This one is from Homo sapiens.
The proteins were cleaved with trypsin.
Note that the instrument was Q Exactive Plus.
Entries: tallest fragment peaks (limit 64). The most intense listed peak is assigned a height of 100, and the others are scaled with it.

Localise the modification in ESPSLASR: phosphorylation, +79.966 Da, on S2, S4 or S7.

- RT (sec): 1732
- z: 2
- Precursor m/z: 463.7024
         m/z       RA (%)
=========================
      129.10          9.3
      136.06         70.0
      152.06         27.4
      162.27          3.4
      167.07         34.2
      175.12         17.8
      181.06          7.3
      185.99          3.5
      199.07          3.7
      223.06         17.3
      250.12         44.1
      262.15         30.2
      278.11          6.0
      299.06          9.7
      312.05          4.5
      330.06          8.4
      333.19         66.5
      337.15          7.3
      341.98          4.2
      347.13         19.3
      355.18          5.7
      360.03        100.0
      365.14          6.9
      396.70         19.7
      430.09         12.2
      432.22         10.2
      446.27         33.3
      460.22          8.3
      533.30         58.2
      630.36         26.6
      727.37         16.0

S2 bears the modification, and the peptide is ES[Phospho]PSLASR. Evidence: y5 at 533.30 and y6 at 630.36. Fits S2. Does not fit S4. Fits S2, not S7: y3 at 333.19, y4 at 446.27 and y5 at 533.30.

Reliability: 99%
Assigned peaks: 333.19 -> y3; 533.30 -> y5; 446.27 -> y4; 262.15 -> y2; 630.36 -> y6; 175.12 -> y1; 199.07 -> b2-H3PO4